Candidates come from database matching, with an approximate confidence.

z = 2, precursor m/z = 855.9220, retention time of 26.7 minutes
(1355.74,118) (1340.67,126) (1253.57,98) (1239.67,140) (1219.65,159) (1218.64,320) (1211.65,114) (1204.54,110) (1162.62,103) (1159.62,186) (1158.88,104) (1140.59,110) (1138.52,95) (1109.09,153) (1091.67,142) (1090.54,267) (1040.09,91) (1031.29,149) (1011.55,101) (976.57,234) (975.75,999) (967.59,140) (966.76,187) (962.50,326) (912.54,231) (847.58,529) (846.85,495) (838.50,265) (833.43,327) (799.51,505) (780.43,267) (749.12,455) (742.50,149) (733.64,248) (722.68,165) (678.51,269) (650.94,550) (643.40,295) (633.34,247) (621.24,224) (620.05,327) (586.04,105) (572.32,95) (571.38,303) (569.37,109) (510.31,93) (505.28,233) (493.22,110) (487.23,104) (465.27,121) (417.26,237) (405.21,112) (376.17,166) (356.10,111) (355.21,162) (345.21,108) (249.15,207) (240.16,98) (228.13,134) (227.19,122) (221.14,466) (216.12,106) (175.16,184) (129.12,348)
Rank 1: VQQHQQYPMPELGR
Est. probability: 99%
PTMs: none; Theoretical neutral mass: 1709.8308 Da; Mass error: -0.8 ppm; Intensity explained: 31%; From protein: Granule associated Rac and RHOG effector 1 (Garre1, Q8C5X1)
Peak identities: 175.16 (y1), 345.21 (y3), 571.38 (y5), 799.51 (y7), 962.50 (y8), 1090.54 (y9), 1218.64 (y10), 1355.74 (y11), 678.51 (y11^2+), 742.50 (y12^2+), 228.13 (b2), 493.22 (b4), 912.54 (b7), 505.28 (b8^2+), 1140.59 (b9), 465.27 (a4), 846.85 (precursor-H2O^2+), 572.32 (y5 iso1), 1091.67 (y9 iso1), 1219.65 (y10 iso1)

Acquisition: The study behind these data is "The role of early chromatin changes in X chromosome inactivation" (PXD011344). Organism(s): Mus musculus. Nuclear extracts, anti-FLAG M2 magnetic bead IP, on-bead trypsin/LysC digestion, C18 StageTip desalting; nano-LC on 50 cm C18 column, 100 min gradient, Orbitrap Fusion with HCD fragmentation and ion trap MS2; label-free quantification. The sample: strain: TX1072 female embryonic stem cell line or derived clone; material: embryonic stem cell nuclear extract; extract: anti-FLAG immunoprecipitation, on-bead digest. Digested with trypsin. Instrument: Orbitrap Fusion, HCD. Low-resolution MS/MS; allow 0.5 m/z on fragment masses.